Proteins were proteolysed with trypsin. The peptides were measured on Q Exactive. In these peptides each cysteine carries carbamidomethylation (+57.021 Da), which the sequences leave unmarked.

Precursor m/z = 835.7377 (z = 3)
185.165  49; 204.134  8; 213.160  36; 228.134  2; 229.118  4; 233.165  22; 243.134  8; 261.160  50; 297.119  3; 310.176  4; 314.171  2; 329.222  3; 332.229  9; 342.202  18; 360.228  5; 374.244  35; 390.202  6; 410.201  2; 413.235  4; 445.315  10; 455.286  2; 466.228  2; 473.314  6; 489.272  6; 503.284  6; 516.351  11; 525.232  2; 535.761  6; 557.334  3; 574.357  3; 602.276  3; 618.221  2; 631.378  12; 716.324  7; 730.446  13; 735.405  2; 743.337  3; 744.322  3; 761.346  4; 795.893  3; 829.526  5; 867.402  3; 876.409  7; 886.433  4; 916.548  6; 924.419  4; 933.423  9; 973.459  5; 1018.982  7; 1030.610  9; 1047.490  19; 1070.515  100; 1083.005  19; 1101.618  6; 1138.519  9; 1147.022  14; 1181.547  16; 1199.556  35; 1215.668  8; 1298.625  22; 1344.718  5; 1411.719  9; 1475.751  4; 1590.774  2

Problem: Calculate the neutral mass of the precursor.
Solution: The expression (m/z − 1.00728) × 3 evaluates to 2504.191 Da.

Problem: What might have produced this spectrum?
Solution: VLEAGGLDCDMENANSVVDALKGK
Chance of being right: 99%

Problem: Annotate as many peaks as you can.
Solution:
185.165	a2
204.134	y2
213.160	b2
228.134	GGL internal
314.171	LEA internal
332.229	y3
342.202	b3
413.235	b4
445.315	y4
516.351	y5
631.378	y6
730.446	y7
795.893	y15++
867.402	y16-NH3++
916.548	y9
924.419	y17-H2O++
933.423	y17++
1101.618	y11
1138.519	y22-NH3++
1147.022	y22++
1215.668	y12
1344.718	y13
1475.751	y14
1590.774	y15
Probable co-eluting peptide: LFLVEPSGLNYEYK/2 at m/z 836.44, with b2 261.160, y2 310.176, b3 374.244, b4 473.314, y5 716.324, y7 886.433, y8 973.459, y9 1070.515, y10 1199.556, y11 1298.625, y12 1411.719